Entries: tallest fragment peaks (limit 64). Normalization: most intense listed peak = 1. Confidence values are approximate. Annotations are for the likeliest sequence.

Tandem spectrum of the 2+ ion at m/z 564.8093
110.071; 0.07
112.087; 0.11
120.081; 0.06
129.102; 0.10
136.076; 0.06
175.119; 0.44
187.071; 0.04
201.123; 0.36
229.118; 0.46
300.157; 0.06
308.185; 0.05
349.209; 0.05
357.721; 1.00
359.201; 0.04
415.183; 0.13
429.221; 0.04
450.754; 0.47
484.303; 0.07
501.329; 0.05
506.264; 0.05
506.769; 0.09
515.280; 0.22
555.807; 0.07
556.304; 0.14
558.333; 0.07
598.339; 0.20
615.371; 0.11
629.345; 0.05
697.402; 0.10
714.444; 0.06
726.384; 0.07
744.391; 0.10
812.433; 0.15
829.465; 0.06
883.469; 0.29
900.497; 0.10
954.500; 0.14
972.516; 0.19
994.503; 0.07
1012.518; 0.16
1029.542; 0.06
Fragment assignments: 112.09 [immonium R-17], 175.12 [y(1)], 187.07 [int. AD], 201.12 [a(2)], 229.12 [b(2)], 300.16 [b(3)], 308.19 [y(5)(2+)], 349.21 [y(6)-17(2+)], 357.72 [y(6)(2+)], 415.18 [b(4)], 450.75 [y(8)(2+)], 484.30 [y(4)-17], 501.33 [y(4)], 506.26 [y(9)-18(2+)], 506.77 [y(9)-17(2+)], 515.28 [y(9)(2+)], 555.81 [precursor-18(2+)], 556.30 [precursor-17(2+)], 598.34 [y(5)-17], 615.37 [y(5)], 697.40 [y(6)-17], 714.44 [y(6)], 812.43 [y(7)-17], 829.47 [y(7)], 883.47 [y(8)-17], 900.50 [y(8)], 954.50 [b(9)], 1012.52 [y(9)-17], 1029.54 [y(9)]
Sequences that fit: {"VEADVNGLRR": 0.99}
Mods: none
Elemental formula: C46H81N17O16
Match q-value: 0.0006

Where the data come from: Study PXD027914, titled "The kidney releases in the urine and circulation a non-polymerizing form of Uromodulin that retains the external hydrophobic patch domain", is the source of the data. The sample analysed here came from Homo sapiens. The protease here was trypsin. Fragmentation used: HCD.